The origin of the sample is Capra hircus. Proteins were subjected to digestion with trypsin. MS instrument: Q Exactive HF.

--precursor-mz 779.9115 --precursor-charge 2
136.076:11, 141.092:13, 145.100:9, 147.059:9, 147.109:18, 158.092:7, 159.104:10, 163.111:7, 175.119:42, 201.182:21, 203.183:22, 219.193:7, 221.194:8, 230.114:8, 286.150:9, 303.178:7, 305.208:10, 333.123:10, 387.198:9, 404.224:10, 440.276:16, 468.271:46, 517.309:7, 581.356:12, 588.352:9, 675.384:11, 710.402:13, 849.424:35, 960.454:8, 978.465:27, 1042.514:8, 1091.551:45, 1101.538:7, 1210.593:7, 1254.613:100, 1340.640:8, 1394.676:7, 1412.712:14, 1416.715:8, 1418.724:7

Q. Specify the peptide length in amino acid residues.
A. Residues: 10.

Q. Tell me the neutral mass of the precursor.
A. Taking the proton mass 1.00728 off the m/z and then multiplying by 2 gives 1557.808 Da.

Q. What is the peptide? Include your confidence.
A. (itraq8)-YLEC(pam)SALTQR
Confidence: 0.90

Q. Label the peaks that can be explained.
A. {"y1": 175.119, "y2": 303.178, "y3": 404.224, "y4": 517.309, "y5": 588.352, "y6": 675.384, "y7": 849.424, "y8": 978.465, "y9": 1091.551, "b1": 468.271, "b2": 581.356, "b3": 710.402, "b6": 1042.514, "y1-NH3": 158.092, "y2-NH3": 286.150, "y3-NH3": 387.198, "y8-H2O": 960.454, "a1": 440.276, "int(TQ)": 230.114, "int(C(pam)SA)": 333.123, "imm Y": 136.076}